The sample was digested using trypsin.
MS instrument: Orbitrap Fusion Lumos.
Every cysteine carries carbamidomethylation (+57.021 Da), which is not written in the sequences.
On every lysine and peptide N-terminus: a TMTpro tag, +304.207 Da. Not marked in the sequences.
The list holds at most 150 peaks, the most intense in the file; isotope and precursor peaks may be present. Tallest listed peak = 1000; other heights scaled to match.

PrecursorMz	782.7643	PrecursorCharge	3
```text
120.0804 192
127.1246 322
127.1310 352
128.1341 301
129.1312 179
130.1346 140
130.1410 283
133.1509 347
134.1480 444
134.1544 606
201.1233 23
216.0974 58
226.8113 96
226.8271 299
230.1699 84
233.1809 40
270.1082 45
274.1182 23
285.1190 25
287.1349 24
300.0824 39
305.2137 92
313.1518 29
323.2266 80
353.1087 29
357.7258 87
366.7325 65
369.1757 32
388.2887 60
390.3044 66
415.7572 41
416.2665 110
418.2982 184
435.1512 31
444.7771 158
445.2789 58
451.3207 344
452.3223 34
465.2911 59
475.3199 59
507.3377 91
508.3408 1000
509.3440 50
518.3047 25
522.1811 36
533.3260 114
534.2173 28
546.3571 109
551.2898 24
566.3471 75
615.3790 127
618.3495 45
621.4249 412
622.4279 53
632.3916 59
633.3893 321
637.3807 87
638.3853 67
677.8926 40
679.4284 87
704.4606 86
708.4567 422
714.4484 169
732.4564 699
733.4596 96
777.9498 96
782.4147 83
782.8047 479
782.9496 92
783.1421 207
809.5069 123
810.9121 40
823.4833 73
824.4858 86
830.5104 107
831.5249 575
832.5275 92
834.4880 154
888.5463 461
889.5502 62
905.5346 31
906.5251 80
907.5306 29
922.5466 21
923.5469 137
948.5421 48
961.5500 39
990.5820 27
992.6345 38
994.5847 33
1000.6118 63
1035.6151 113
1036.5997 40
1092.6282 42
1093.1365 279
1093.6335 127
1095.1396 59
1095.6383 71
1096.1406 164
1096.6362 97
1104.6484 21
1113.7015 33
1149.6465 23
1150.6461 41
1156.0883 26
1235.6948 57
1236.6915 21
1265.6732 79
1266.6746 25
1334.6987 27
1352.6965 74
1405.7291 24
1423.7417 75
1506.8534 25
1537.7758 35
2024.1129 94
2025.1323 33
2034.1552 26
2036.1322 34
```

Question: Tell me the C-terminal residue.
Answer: K (lysine).

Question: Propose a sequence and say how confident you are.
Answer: LGASVVGFS(fo)DSANTSLGK (85%) or something unlisted (15%)

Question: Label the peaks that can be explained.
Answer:
- y2, 508.3408
- b5, 732.4564
- reporter ion, 134.1544
- b6, 831.5249
- b7, 888.5463
- reporter ion, 134.1480
- y4, 708.4567
- y3, 621.4249
- reporter ion, 127.1310
- reporter ion, 133.1509
- y1, 451.3207
- reporter ion, 127.1246
- b4, 633.3893
- reporter ion, 128.1341
- reporter ion, 130.1410
- imm. F, 120.0804
- b1, 418.2982
- reporter ion, 129.1312
- b5-H2O, 714.4484
- reporter ion, 130.1346
- y6, 923.5469
- b4-H2O, 615.3790
- y5, 809.5069
- b8, 1035.6151
- b3, 546.3571
- b5 iso1, 733.4596
- b6 iso1, 832.5275
- cleaved tag, 305.2137
- a5, 704.4606
- y6-NH3, 906.5251
- b10, 1265.6732
- b12, 1423.7417
- b11, 1352.6965
- a1, 390.3044
- b7 iso1, 889.5502
- b2, 475.3199
- int NT, 216.0974
- y3 iso1, 622.4279
- y2 iso1, 509.3440
- b9, 1150.6461
- b13, 1537.7758
- y1 iso1, 452.3223
- y7, 994.5847
- int GFS(fo)D, 435.1512
- y6-H2O, 905.5346
- y6-NH3 iso1, 907.5306
- b11-H2O, 1334.6987
- b10 iso1, 1266.6746
- int ANT, 287.1349
- b12-H2O, 1405.7291
- int SL, 201.1233

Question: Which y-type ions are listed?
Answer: y1, y2, y3, y4, y5, y6 and y7.

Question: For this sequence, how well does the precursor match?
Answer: The computed m/z is 782.7647; the error is therefore -0.6 ppm.